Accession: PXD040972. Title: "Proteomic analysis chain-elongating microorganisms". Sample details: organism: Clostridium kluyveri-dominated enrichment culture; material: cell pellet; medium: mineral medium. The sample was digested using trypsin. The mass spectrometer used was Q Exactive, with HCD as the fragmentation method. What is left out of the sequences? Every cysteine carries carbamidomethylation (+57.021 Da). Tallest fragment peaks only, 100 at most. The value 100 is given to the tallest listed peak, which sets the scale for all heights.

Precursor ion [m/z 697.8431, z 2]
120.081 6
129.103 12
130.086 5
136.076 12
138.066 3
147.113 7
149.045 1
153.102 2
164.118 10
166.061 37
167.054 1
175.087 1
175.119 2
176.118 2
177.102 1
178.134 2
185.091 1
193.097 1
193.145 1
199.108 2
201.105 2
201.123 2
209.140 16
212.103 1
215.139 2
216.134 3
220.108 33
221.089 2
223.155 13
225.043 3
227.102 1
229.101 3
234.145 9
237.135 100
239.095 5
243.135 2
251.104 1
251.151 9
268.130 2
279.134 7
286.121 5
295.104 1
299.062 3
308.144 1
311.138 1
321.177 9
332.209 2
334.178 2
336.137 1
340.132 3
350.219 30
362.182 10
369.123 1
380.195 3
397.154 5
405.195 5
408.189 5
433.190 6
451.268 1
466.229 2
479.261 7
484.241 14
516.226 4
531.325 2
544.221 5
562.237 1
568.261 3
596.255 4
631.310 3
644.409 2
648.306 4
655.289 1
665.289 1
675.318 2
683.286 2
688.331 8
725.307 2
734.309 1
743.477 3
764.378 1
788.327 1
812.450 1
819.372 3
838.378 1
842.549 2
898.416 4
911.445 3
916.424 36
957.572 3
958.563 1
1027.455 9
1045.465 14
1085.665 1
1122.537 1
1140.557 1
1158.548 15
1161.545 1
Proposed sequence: VHIEPMGFYSSK
Estimated probability: 99%
Modifications: none | Calculated monoisotopic mass: 1393.6700 Da | Share of listed intensity explained: 68% | Neutral mass: 1393.672 Da
Ions assigned: 120.081 [imm F]; 129.103 [y1-H2O]; 130.086 [y1-NH3]; 136.076 [imm Y]; 147.113 [y1]; 199.108 [int. EP-CO]; 201.105 [int. PM-CO]; 209.140 [a2]; 215.139 [int. IE-CO]; 216.134 [y2-H2O]; 223.155 [int. HI-CO]; 227.102 [int. EP]; 229.101 [int. PM]; 234.145 [y2]; 237.135 [b2]; 243.135 [int. IE]; 251.104 [int. YS]; 251.151 [int. HI]; 286.121 [int. PMG]; 311.138 [int. FY]; 321.177 [y3]; 332.209 [b3-H2O]; 336.137 [int. MGF]; 350.219 [b3]; 362.182 [int. HIE-H2O]; 380.195 [int. HIE]; 433.190 [int. PMGF]; 451.268 [a4]; 466.229 [y4-H2O]; 479.261 [b4]; 484.241 [y4]; 596.255 [int. PMGFY]; 631.310 [y5]; 648.306 [y11++]; 683.286 [int. PMGFYS]; 688.331 [y6]; 764.378 [b7]; 819.372 [y7]; 898.416 [y8-H2O]; 911.445 [b8]; 916.424 [y8]; 1027.455 [y9-H2O]; 1045.465 [y9]; 1158.548 [y10]; 1161.545 [b10]